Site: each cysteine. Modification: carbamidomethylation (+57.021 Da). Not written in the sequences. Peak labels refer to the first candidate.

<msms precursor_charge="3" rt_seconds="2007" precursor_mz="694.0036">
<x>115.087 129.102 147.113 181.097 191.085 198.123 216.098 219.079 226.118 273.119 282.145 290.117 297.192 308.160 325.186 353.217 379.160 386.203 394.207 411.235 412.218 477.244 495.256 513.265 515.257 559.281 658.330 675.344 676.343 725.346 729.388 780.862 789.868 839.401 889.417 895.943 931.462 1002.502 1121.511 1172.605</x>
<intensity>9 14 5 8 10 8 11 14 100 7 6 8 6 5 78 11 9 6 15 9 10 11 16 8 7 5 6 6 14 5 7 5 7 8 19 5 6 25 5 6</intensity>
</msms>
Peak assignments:
147.113 → y1
1121.511 → y9
725.346 → y12²⁺
789.868 → y13²⁺
839.401 → y14²⁺
895.943 → y15²⁺
931.462 → y16²⁺
219.079 → b2
290.117 → b3
129.102 → y1-H2O
780.862 → y13-H2O²⁺
226.118 → b3-CH4SO
191.085 → a2
Likeliest peptide: M(ox)AALVEAEKECNLELSEK
How sure: 90%
Modifications: oxidation on M1 | Share of listed intensity explained: 37% | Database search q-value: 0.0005 | Protein: Myomegalin (PDE4DIP, Q5VU43) | Location: 126-143 | Organism: Homo sapiens

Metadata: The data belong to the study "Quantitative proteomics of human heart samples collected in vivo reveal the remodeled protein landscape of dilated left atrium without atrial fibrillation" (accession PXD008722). Taxonomy: Homo sapiens. Protease for the digest: trypsin. Spectra were recorded on Q Exactive using HCD fragmentation.